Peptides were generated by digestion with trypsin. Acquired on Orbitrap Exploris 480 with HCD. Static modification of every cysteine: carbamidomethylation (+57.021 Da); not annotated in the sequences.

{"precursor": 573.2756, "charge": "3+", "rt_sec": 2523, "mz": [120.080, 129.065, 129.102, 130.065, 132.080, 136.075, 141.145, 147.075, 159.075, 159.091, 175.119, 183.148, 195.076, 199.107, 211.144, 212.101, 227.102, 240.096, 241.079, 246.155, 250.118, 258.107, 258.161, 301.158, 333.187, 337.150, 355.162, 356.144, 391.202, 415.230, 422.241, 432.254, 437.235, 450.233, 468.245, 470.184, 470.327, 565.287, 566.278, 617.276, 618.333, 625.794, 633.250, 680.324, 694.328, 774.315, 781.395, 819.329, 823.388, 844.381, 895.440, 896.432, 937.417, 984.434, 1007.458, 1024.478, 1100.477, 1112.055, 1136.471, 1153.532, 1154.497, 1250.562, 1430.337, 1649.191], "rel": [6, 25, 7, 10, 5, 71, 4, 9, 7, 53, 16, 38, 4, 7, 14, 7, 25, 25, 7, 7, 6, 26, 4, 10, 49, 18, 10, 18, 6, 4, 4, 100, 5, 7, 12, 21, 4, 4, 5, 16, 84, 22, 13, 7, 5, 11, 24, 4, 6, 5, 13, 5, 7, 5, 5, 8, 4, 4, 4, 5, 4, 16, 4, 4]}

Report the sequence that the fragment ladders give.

The precursor at m/z 573.2756, charge 3+, has a neutral mass of 1716.805 Da.

Reading from the C-terminal end, the y series starts at water plus a proton (19.018):
y1 175.119: +156.101 = R
y2 246.155: +71.036 = A
y3 333.187: +87.032 = S
y4 432.254: +99.067 = V
y5 618.333: +186.079 = W
y6 781.395: +163.062 = Y
y7 895.440: +114.045 = N
y8 1024.478: +129.038 = E
y9 1153.532: +129.054 = E
Difference between MH+ and the last y ion: 564.28 = residues left unassigned

The b ions, taken from the N-terminus, build up from a proton (1.007):
b2 258.107: +257.100 = a gap (could be A + W, or C(+57.02) + P, or E + Q, in either order)
b3 355.162: +97.055 = P
b4 468.245: +113.083 = L/I
b5 565.287: +97.042 = P
b6 694.328: +129.041 = E
b7 823.388: +129.060 = E
b8 937.417: +114.029 = N
b9 1100.477: +163.060 = Y

Reading, N- to C-terminus: <gap 257.100>PLPEENYWVSAR (unresolved stretches are given as masses). L stands for leucine or isoleucine, which have the same mass.

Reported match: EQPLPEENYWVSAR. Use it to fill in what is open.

Gap 257.100 -> EQ (257.101)
Peptide mass: 1716.811 Da (calculated).

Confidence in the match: almost certain, 99%
Peak labels:
| m/z | ion |
|---|---|
| 175.119 | y1 |
| 246.155 | y2 |
| 333.187 | y3 |
| 432.254 | y4 |
| 618.333 | y5 |
| 781.395 | y6 |
| 391.202 | y6++ |
| 895.440 | y7 |
| 1024.478 | y8 |
| 1153.532 | y9 |
| 1250.562 | y10 |
| 625.794 | y10++ |
| 258.107 | b2 |
| 355.162 | b3 |
| 468.245 | b4 |
| 565.287 | b5 |
| 694.328 | b6 |
| 823.388 | b7 |
| 937.417 | b8 |
| 1100.477 | b9 |
| 415.230 | y4-NH3 |
| 301.158 | y5-NH3++ |
| 1007.458 | y8-NH3 |
| 617.276 | y10-NH3++ |
| 240.096 | b2-H2O |
| 241.079 | b2-NH3 |
| 337.150 | b3-H2O |
| 450.233 | b4-H2O |
| 159.075 | internal-SA |
| 183.148 | internal-PL-CO |
| 199.107 | internal-PE-CO |
| 211.144 | internal-PL |
| 227.102 | internal-PE |
| 356.144 | internal-PEE |
| 437.235 | internal-PLPE |
| 470.184 | internal-PEEN |
| 566.278 | internal-PLPEE |
| 633.250 | internal-PEENY |
| 680.324 | internal-PLPEEN |
| 819.329 | internal-PEENYW |
| 136.075 | imm(Y) |
| 159.091 | imm(W) |